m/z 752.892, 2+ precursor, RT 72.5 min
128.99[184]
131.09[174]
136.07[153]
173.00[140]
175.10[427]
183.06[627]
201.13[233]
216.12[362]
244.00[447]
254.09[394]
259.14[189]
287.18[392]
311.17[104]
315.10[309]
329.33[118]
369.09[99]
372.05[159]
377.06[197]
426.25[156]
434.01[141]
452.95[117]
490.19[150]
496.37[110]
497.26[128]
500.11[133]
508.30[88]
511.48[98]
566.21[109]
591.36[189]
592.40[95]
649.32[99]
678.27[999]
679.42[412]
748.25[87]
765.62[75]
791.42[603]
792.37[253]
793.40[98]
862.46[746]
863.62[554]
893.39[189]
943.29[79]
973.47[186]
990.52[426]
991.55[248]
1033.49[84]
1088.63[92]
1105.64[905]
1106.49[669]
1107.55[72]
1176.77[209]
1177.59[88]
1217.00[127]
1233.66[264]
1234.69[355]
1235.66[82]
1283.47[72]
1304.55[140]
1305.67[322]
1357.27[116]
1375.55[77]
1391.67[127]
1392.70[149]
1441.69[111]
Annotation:
y1 +R 175.10
y3 +AM 377.06
y4 +L 490.19
y5 +T 591.36
y6 +S 678.27
y7 +L 791.42
y8 +A 862.46
y9 +Q 990.52
y10 +D 1105.64
y12 +GA 1233.66
y13 +A 1304.55
y14 +S 1391.67
b2 +IS 201.13
y9-NH3 973.47
b2-H2O 183.06
b3-H2O 254.09
b4-H2O 311.17
b6-H2O 497.26
a2 173.00
y5 isotope 592.40
y6 isotope 679.42
y7 isotope 792.37
y9 isotope 991.55
y10 isotope 1106.49
Top candidate: ISAGADQALSTLAMR
How sure: 0.99
Modified residues: none
Calculated mass: 1503.7715 Da
Bonds covered: 12 of 14
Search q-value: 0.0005
Source protein: Tensin-2 isoform X1 (tns2a, A0A8M9PL00)
Location: 267-281

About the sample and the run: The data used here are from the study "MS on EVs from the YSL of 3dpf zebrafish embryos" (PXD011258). The sample is from Danio rerio. Embryos dissociated with collagenase I; exosomes isolated from supernatant by ultracentrifugation; GFP-trap enrichment; nanoLC C18 100 min gradient on Orbitrap Fusion, HCD with ion trap MS2. Proteins were cut into peptides with trypsin. Fragmentation was carried out by HCD, with LTQ Orbitrap as the instrument. MS2 resolution: low (0.5 m/z tolerance).